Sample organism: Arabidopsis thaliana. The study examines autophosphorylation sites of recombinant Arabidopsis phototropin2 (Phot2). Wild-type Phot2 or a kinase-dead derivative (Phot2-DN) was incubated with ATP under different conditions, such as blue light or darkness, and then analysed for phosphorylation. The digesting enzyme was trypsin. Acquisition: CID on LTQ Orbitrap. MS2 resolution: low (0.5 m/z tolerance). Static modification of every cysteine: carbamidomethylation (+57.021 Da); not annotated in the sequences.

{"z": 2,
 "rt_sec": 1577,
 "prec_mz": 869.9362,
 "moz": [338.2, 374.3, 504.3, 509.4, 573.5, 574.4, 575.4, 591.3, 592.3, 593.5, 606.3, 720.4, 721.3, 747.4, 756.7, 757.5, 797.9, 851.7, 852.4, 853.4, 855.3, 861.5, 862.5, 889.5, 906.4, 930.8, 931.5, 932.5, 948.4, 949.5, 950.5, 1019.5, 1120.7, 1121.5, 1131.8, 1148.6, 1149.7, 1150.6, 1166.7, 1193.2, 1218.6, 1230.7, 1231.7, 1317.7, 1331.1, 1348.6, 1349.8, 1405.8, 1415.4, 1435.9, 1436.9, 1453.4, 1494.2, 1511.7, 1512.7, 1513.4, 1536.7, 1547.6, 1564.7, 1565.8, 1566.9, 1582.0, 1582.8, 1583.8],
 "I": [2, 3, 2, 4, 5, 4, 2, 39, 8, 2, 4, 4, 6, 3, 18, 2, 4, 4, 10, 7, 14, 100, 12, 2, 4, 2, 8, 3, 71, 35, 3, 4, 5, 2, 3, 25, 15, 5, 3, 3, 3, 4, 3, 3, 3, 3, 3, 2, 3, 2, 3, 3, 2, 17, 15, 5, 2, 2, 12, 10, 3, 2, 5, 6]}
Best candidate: RAPPSPLNDAESLSER, secure
Modified residues: none; Formula: C72H119N23O27; Monoisotopic mass: 1737.8646 Da; Explained intensity: 58%; Measured neutral mass: 1737.858 Da; Peptide ends: one end was not made by the enzyme; Order taken from the database: L7-N8, S14-E15
Peak assignments:
504.3  y4
509.4  b5
591.3  y5
592.3  y5+i
606.3  b6
720.4  y6
756.7  y14^2
906.4  y8
931.5  b9-NH3
932.5  b9-NH3+i
948.4  b9
949.5  b9+i
1019.5  b10
1148.6  b11
1149.7  b11+i
1218.6  b12-NH3
1230.7  y11
1231.7  y11+i
1317.7  y12
1348.6  b13
1349.8  b13+i
1511.7  y14
1512.7  y14+i
1536.7  a15
1564.7  b15
1565.8  b15+i
1582.8  y15
1583.8  y15+i